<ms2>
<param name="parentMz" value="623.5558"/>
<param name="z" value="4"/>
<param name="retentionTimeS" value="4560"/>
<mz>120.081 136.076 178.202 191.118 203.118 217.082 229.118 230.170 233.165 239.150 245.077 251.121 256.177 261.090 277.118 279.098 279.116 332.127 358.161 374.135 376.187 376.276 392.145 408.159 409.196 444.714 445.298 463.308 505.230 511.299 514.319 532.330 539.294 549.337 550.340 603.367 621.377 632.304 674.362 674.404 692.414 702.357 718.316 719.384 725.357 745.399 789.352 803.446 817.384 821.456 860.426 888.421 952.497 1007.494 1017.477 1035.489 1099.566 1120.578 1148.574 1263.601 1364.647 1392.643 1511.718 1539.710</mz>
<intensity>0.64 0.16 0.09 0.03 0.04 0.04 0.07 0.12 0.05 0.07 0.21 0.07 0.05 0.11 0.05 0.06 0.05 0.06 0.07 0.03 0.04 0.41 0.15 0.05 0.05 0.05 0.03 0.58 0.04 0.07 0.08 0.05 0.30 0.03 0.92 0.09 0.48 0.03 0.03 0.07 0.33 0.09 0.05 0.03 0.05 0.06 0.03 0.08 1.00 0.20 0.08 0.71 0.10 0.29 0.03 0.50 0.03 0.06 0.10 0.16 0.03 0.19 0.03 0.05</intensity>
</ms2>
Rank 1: VRGPEYDAFLDEFMEAASSK(tmt), probability 0.99
Formula: C108[13C]4H168N25[15N]O36S | Monoisotopic mass: 2490.1940 Da | Error: +0.0 ppm | Intensity explained: 94% | Bonds covered: 16 of 19 | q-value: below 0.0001 | Source protein: NADP-dependent malic enzyme (Me1, P06801) | Position in protein: 216-235 | Precursor neutral mass: 2490.194 Da | Order not fixed by the main ion series: V1-R2, G3-E5
Ions assigned: b2-NH3 2+ at 120.081; imm. Y at 136.076; int DE-CO at 217.082; int LD at 229.118; intact tag at 230.170; b2-NH3 at 239.150; int DE at 245.077; int FM-CO at 251.121; b2 at 256.177; int ME at 261.090; int EF at 277.118; int YD at 279.098; int FM at 279.116; int MEA at 332.127; int LDE at 358.161; int DEF-H2O at 374.135; int FLD at 376.187; y1 at 376.276; int DEF at 392.145; int EFM at 408.159; b7 2+ at 409.196; b8 2+ at 444.714; y2-H2O at 445.298; y2 at 463.308; int FLDE at 505.230; a5 at 511.299; y3-H2O at 532.330; b5 at 539.294; y3 at 550.340; y4-H2O at 603.367; y4 at 621.377; b11 2+ at 632.304; a6 at 674.362; y5-H2O at 674.404; y5 at 692.414; b6 at 702.357; y6-H2O at 803.446; b7 at 817.384; y6 at 821.456; a8 at 860.426; b8 at 888.421; y7 at 952.497; a9 at 1007.494; b9-H2O at 1017.477; b9 at 1035.489; y8 at 1099.566; a10 at 1120.578; b10 at 1148.574; b11 at 1263.601; a12 at 1364.647; b12 at 1392.643; a13 at 1511.718; b13 at 1539.710

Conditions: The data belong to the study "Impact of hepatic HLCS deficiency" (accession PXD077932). The sample analysed here came from Mus musculus. The sample: run type: fraction series; material: liver; genotype: Hlcs floxed; time: 24 h fasted; tmt mix: eGFP-injected control and iCre-injected Hlcs liver knockout; fraction: 14. The digestion used trypsin. Instrument used: Orbitrap Fusion Lumos. Fragmentation used: HCD.